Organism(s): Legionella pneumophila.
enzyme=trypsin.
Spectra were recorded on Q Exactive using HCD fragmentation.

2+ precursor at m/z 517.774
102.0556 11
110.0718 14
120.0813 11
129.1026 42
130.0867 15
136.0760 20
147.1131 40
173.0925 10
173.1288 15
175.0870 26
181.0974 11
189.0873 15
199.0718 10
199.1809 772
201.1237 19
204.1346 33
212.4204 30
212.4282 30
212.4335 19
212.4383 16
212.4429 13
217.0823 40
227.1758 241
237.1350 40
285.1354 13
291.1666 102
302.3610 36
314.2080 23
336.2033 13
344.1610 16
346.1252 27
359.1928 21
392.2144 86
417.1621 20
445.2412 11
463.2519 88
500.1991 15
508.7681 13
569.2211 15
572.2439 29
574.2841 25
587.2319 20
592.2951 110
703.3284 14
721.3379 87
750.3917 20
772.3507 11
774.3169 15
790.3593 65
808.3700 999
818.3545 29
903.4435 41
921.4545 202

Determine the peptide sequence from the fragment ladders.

Precursor neutral mass is 1033.533 Da (m/z 517.774, charge state 2+).

Take water plus a proton (19.018) as the start and read the y series from the C-terminus:
y1 147.1131: +128.0953 = K
y2 204.1346: +57.0215 = G
y3 291.1666: +87.0320 = S
y4 392.2144: +101.0478 = T
y5 463.2519: +71.0375 = A
y6 592.2951: +129.0432 = E
y7 721.3379: +129.0428 = E
y8 808.3700: +87.0321 = S
y9 921.4545: +113.0845 = L/I
Gap between the last y ion and the whole peptide (MH+): 113.09 = L/I

Reading the b ions from the N-terminus, with a proton (1.007) as the start:
b2 227.1758: +226.1685 = perhaps L/I + L/I
b3 314.2080: +87.0322 = S

The match is ILSEEATSGK (calculated mass 1033.529 Da). These steps cannot tell L from I.

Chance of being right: 99%
Explained peaks: imm E at 102.0556 | y1-H2O at 129.1026 | y1-NH3 at 130.0867 | y1 at 147.1131 | internal AT at 173.0925 | internal LS-CO at 173.1288 | internal TS at 189.0873 | internal SE-H2O at 199.0718 | a2 at 199.1809 | internal LS at 201.1237 | y2 at 204.1346 | internal SE at 217.0823 | b2 at 227.1758 | y3 at 291.1666 | b3 at 314.2080 | internal SEE at 346.1252 | y4 at 392.2144 | internal SEEA at 417.1621 | y5-H2O at 445.2412 | y5 at 463.2519 | prec-H2O++ at 508.7681 | y6-H2O at 574.2841 | y6 at 592.2951 | y7-H2O at 703.3284 | y7 at 721.3379 | y8-H2O at 790.3593 | y8 at 808.3700 | y9-H2O at 903.4435 | y9 at 921.4545